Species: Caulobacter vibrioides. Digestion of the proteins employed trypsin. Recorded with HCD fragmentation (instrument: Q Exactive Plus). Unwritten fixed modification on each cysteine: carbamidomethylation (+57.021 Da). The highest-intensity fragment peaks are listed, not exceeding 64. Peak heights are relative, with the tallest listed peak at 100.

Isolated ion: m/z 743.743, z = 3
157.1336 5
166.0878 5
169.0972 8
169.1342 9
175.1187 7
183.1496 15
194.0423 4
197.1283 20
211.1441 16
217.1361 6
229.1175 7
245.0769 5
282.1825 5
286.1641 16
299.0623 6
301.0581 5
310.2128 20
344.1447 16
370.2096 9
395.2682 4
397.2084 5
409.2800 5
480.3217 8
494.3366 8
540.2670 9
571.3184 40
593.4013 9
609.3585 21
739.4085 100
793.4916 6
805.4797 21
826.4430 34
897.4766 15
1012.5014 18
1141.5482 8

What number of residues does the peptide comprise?
Peptide length = 22 residues.

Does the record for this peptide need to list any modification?
No.

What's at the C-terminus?
Arginine, symbol R.

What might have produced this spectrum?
{"LAPIVVAEPVVEDASPAPVAER": "very strong, 98%"}

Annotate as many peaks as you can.
739.4085: y7; 571.3184: y5; 826.4430: y8; 609.3585: int(PIVVAE); 310.2128: int(PIV); 197.1283: int(PV); 1012.5014: y10; 286.1641: y5^2+; 211.1441: int(PI); 344.1447: int(VED); 183.1496: int(PI-CO); 897.4766: y9; 593.4013: b6; 169.1342: int(PV-CO); 370.2096: y7^2+; 540.2670: int(PVVED); 1141.5482: y11; 169.0972: int(AP); 480.3217: int(PIVVA); 494.3366: b5; 229.1175: int(VE); 175.1187: y1; 793.4916: b8; 409.2800: int(PIVV); 245.0769: int(ED); 397.2084: int(VAEP); 157.1336: a2; 282.1825: b3; 395.2682: b4

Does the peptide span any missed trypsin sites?
No site was missed.